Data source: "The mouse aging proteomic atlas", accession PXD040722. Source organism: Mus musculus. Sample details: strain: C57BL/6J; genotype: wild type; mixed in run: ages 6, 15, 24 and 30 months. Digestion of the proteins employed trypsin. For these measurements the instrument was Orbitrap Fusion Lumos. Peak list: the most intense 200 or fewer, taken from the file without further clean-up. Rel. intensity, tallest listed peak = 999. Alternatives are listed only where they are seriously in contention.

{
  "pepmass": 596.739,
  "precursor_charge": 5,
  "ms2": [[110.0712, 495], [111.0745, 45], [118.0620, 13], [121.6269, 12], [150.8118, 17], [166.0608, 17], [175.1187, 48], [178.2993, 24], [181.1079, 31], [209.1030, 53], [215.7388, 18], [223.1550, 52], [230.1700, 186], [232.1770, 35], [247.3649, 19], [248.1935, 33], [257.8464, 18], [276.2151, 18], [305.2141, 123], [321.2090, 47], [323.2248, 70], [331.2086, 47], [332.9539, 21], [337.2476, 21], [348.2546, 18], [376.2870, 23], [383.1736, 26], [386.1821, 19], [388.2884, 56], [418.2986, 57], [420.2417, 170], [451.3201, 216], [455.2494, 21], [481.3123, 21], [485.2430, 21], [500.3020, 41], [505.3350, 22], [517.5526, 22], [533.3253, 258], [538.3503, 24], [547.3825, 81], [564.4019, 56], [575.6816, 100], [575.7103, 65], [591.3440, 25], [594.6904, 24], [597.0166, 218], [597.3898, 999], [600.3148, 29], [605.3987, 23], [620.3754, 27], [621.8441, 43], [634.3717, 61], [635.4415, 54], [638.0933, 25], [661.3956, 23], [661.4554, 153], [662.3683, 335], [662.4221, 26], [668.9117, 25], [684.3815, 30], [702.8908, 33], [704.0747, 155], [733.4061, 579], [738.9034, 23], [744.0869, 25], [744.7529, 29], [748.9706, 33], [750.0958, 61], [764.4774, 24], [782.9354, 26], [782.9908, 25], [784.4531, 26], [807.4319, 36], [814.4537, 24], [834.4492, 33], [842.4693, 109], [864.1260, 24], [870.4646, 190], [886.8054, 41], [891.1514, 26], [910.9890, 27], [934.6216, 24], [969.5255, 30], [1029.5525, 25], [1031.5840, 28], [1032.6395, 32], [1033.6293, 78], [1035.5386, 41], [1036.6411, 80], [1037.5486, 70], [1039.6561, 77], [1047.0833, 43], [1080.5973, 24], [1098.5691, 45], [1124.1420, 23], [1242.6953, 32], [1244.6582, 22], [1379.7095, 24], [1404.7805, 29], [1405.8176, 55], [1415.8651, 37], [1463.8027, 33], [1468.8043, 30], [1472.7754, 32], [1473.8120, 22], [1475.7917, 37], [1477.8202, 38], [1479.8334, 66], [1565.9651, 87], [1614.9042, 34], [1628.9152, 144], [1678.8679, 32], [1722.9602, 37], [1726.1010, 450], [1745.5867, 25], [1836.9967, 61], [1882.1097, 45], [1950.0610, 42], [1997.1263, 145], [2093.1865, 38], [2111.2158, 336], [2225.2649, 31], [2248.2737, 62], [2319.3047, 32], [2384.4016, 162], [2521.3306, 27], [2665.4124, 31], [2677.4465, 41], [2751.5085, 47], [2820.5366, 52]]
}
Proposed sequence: [TMTpro]-DLEAHIDTANK[TMTpro]NREEAIK[TMTpro] - 0.99
Elemental formula: C110[13C]21H218N30[15N]6O41 | Calculated monoisotopic mass: 2978.6607 Da | Matched intensity: 35% | Bond coverage: 12 of 17 | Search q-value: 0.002 | Protein match: Myosin-9 (Myh9, Q8VDD5) | Measured neutral mass: 2978.659 Da
Assigned peaks: b4 733.4061 | immonium H 110.0712 | b3 662.3683 | b2 533.3253 | y1 451.3201 | b5 870.4646 | b1 420.2417 | y13^3 704.0747 | y12 1997.1263 | intact tag 305.2141 | a5 842.4693 | y2-NH3 547.3825 | a3 634.3717 | y2 564.4019 | y3 635.4415 | immonium H 13C 111.0745 | y11 1882.1097 | b7 1098.5691 | y13-NH3 2093.1865 | b8^2 600.3148 | y4 764.4774 | NK[TMTpro]N internal 661.3956 | y14^2 1124.1420 | a2 505.3350